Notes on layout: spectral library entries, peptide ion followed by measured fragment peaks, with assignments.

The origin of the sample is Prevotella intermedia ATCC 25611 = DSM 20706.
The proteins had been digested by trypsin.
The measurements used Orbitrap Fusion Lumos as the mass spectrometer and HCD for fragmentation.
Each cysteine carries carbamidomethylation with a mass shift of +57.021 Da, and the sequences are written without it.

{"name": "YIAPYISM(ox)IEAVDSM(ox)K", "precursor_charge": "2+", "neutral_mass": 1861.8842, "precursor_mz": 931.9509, "data": [[136.0755, 436, "imm Y"], [169.0970, 164, "internal-AP"], [233.1283, 488, "internal-PY-CO"], [249.1598, 1000, "a_2"], [261.1234, 672, "internal-PY"], [277.1547, 671, "b_2"], [294.1486, 74, "y_2"], [317.1821, 80, "y_3-CH4SO"], [332.1606, 289, "internal-APY"], [348.1920, 124, "b_3"], [374.2074, 244, "internal-PYI"], [381.1802, 209, "y_3"], [417.2494, 105, "a_4"], [432.2092, 122, "y_4-CH4SO"], [445.2444, 101, "b_4"], [461.2393, 91, "internal-PYIS"], [496.2071, 274, "y_4"], [595.2761, 93, "y_5"], [602.3141, 127, "y_6-CH4SO"], [666.3122, 174, "y_6"], [721.3597, 87, "internal-PYISM(ox)I"], [726.3578, 254, "y_13-CH4SO 2+"], [731.3569, 145, "y_7-CH4SO"], [758.3569, 272, "y_13 2+"], [795.3546, 192, "y_7"], [844.4397, 145, "y_8-CH4SO"], [908.4384, 156, "y_8"], [921.4364, 84], [991.4739, 126, "y_9-CH4SO"], [1014.5074, 252], [1055.4729, 79, "y_9"], [1078.5067, 604, "y_10-CH4SO"], [1127.5941, 102], [1142.5045, 415, "y_10"], [1191.5892, 253, "y_11-CH4SO"], [1255.5863, 170, "y_11"], [1354.6526, 122, "y_12-CH4SO"], [1387.7073, 148], [1451.7032, 238, "y_13-CH4SO"], [1515.7025, 123, "y_13"]]}
Match confidence: firm, 99%

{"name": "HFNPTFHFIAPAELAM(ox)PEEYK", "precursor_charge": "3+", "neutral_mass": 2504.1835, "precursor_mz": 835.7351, "data": [[110.0710, 1000, "imm H"], [120.0805, 344, "imm F"], [129.1021, 238, "y_1-H2O"], [136.0754, 191, "imm Y"], [147.1127, 173, "y_1"], [257.1251, 128], [257.1397, 219, "a_2"], [258.1089, 132], [285.1347, 388, "b_2"], [288.2034, 185], [298.1399, 125, "internal-PAE"], [302.1505, 127], [310.1758, 142, "y_2"], [356.1454, 133, "internal-PEE"], [381.1682, 206, "b_3-H2O"], [427.7096, 240], [441.2067, 953, "b_7 2+"], [500.7421, 170], [501.2445, 170], [514.7407, 505, "b_8 2+"], [515.2426, 829], [571.2833, 155, "b_9 2+"], [607.3018, 214], [665.3141, 476, "y_5"], [726.3377, 139, "b_6-H2O"], [744.3480, 429, "b_6"], [748.3498, 135, "y_6-CH4SO"], [827.4230, 413], [881.4064, 164, "b_7"], [882.4077, 200], [883.3840, 139, "y_7"], [1034.0151, 169], [1076.5482, 129], [1142.5574, 167], [1213.5957, 181], [1229.6044, 334, "y_11-CH4SO"], [1230.6052, 437, "y_11-CH4SO iso1"], [1293.6069, 257, "y_11"], [1294.6051, 343, "y_11 iso1"], [1365.6422, 199]]}
Match confidence: firm, 99%

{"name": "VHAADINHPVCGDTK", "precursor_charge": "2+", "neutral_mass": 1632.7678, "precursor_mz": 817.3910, "data": [[110.0710, 142, "imm H"], [129.1021, 58, "y_1-H2O"], [147.1125, 59, "y_1"], [166.0608, 383], [178.2396, 82], [209.1030, 103, "internal-HA"], [209.1393, 203, "a_2"], [220.1078, 272], [237.1344, 1000, "b_2"], [248.1603, 256, "y_2"], [308.1716, 489, "b_3"], [333.0854, 65, "internal-CGD"], [379.2086, 81, "b_4"], [395.1683, 90, "internal-HAAD"], [420.2085, 103, "y_4"], [494.2355, 185, "b_5"], [529.2065, 97, "internal-PVCGD"], [580.2396, 289, "y_5"], [607.3194, 89, "b_6"], [622.2922, 107], [644.2824, 60], [699.3266, 185, "y_13 2+"], [721.3611, 98, "b_7"], [758.3506, 76, "y_7-H2O"], [759.3491, 144], [767.8560, 303, "y_14 2+"], [776.3597, 849, "y_7"], [830.4248, 119, "a_8"], [858.4198, 208, "b_8"], [895.4072, 82, "y_8-H2O"], [913.4207, 184, "y_8"], [1027.4580, 161, "y_9"], [1140.5470, 124, "y_10"], [1150.4934, 155], [1255.5713, 152, "y_11"], [1326.6083, 333, "y_12"], [1379.6355, 61, "y_13-H2O"], [1380.6298, 74, "y_13-NH3"], [1386.6188, 135, "b_13"], [1397.6460, 596, "y_13"]]}
Match confidence: firm, 99%